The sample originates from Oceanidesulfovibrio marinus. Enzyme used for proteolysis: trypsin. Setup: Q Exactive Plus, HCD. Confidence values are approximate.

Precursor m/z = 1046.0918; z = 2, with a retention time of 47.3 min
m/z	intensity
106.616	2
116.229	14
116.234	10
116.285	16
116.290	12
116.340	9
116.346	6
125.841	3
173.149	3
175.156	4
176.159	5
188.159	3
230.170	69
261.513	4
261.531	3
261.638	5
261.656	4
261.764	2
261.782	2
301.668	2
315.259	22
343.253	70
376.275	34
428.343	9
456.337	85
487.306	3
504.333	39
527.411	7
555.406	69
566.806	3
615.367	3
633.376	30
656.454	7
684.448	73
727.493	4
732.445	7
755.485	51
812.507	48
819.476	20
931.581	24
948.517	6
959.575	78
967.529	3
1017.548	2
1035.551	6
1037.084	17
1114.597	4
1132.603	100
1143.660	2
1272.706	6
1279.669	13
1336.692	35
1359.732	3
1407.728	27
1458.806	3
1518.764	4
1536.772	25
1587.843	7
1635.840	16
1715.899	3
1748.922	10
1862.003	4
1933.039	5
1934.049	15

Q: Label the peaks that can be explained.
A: 230.170 = cleaved tag, 315.259 = a_1, 343.253 = b_1, 376.275 = y_1, 428.343 = a_2, 456.337 = b_2, 487.306 = y_2-NH3, 504.333 = y_2, 527.411 = a_3, 555.406 = b_3, 566.806 = y_8 2+, 615.367 = y_3-H2O, 633.376 = y_3, 656.454 = a_4, 684.448 = b_4, 727.493 = a_5, 732.445 = y_4, 755.485 = b_5, 812.507 = b_6, 819.476 = y_5, 931.581 = a_7, 948.517 = y_6, 959.575 = b_7, 1017.548 = y_7-H2O, 1035.551 = y_7, 1037.084 = parent-H2O 2+, 1114.597 = y_8-H2O, 1132.603 = y_8, 1143.660 = b_9, 1272.706 = b_10, 1279.669 = y_9, 1336.692 = y_10, 1359.732 = b_11, 1407.728 = y_11, 1458.806 = b_12, 1518.764 = y_12-H2O, 1536.772 = y_12, 1587.843 = b_13, 1635.840 = y_13, 1715.899 = b_14, 1748.922 = y_14

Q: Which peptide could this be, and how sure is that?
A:
1. [TMT6plex]-LLVEAGFPSESVEQK[TMT6plex]	0.99